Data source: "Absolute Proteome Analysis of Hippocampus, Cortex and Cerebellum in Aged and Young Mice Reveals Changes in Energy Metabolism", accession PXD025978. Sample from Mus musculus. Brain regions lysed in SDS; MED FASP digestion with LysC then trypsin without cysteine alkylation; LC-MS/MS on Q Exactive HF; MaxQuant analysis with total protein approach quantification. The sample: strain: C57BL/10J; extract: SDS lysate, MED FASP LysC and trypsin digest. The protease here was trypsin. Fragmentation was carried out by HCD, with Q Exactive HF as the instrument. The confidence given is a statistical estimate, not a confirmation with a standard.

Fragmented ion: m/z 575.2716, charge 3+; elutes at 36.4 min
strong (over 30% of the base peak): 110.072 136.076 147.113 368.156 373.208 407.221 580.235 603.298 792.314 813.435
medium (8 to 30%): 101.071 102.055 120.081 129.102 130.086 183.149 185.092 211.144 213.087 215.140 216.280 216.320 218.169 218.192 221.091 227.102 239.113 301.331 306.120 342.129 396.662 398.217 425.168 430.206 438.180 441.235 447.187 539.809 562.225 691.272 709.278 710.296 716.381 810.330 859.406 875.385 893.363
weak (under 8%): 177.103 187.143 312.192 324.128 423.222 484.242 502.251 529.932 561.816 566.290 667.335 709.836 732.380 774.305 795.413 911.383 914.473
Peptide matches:
1. HTEPN[Deamidated]ETTPLTEPEK [confident]
Mods: deamidation on N5 | Error: -1.1 ppm | Intensity explained: 70% | From protein: Isoform 2 of Neural cell adhesion molecule 1 (Ncam1, P13595-2) | Location: 796-810 | Observed mass: 1722.793 Da | Order taken from the database: H1-T2, P4-N5, P13-E14
Identified fragments: 102.055: immonium E; 110.072: immonium H; 129.102: y1-18; 130.086: y1-17; 147.113: y1; 183.149: internal PL-28; 185.092: internal PN[Deamidated]-28; 187.143: internal LT-28; 211.144: internal PL; 213.087: internal PN[Deamidated]; 215.140: internal LT; 227.102: internal EP; 239.113: b2; 312.192: internal TPL; 342.129: internal EPN[Deamidated]; 368.156: b3; 373.208: y3; 396.662: b7-18^2; 398.217: y7-18^2; 407.221: y7^2; 441.235: internal PLTE; 447.187: b8-18^2; 484.242: y4-18; 502.251: y4; 562.225: b5-18; 580.235: b5; 603.298: y5; 691.272: b6-18; 709.278: b6; 716.381: y6; 792.314: b7-18; 810.330: b7; 813.435: y7; 893.363: b8-18; 914.473: y8